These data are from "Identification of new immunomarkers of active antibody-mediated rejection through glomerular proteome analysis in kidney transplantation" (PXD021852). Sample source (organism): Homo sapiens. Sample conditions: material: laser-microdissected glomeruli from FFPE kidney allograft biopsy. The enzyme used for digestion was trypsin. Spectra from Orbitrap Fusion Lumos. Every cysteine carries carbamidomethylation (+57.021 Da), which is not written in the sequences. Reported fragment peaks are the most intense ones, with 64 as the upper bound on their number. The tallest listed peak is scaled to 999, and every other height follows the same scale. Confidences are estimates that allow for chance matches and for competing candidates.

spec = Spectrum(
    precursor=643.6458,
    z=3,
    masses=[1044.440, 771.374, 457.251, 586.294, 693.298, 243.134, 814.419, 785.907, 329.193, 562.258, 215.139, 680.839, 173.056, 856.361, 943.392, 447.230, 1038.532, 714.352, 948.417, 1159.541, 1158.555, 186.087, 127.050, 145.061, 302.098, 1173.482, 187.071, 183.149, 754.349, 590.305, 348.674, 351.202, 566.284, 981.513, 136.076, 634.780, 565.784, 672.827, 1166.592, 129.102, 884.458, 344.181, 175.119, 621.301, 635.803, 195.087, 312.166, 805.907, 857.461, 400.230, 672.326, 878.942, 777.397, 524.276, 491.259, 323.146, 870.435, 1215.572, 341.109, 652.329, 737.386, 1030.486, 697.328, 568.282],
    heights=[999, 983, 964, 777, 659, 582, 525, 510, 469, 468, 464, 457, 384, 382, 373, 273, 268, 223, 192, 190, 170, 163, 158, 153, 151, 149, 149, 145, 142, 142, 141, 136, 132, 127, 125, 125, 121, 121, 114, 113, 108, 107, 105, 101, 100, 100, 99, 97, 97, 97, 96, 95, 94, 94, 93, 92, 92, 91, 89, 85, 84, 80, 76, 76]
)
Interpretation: GDEGPIGHQGPIGQEGAPGR (confidence 99%)
PTMs: none; Calculated monoisotopic mass: 1927.9137 Da; Precursor error: +1.0 ppm; Matched intensity: 59%; Bonds covered: 17 of 19; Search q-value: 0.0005; Species: Homo sapiens; Neutral mass: 1927.916 Da; Residues whose order the peaks leave open: G1-D2, P18-G19
Labelled peaks: 145.06 a2+ | 173.06 b2+ | 175.12 y1+ | 186.09 internal-QG | 187.07 internal-EG | 195.09 internal-GH | 302.10 b3+ | 312.17 y3-NH3+ | 323.15 internal-GHQ | 329.19 y3+ | 341.11 b4-H2O+ | 348.67 y7-H2O++ | 400.23 y4+ | 457.25 y5+ | 491.26 y10++ | 568.28 y6-H2O+ | 586.29 y6+ | 590.31 internal-PIGHQG | 652.33 y13++ | 672.33 b14++ | 672.83 b14++ isotope | 680.84 y14++ | 697.33 y7-NH3+ | 714.35 y7+ | 737.39 y15++ | 754.35 y8-NH3+ | 771.37 y8+ | 777.40 y16-NH3++ | 785.91 y16++ | 805.91 y17-NH3++ | 814.42 y17++ | 878.94 y18++ | 884.46 y9+ | 948.42 b10+ | 981.51 y10+ | 1038.53 y11+ | 1158.56 b12+ | 1166.59 y12+ | 1215.57 b13+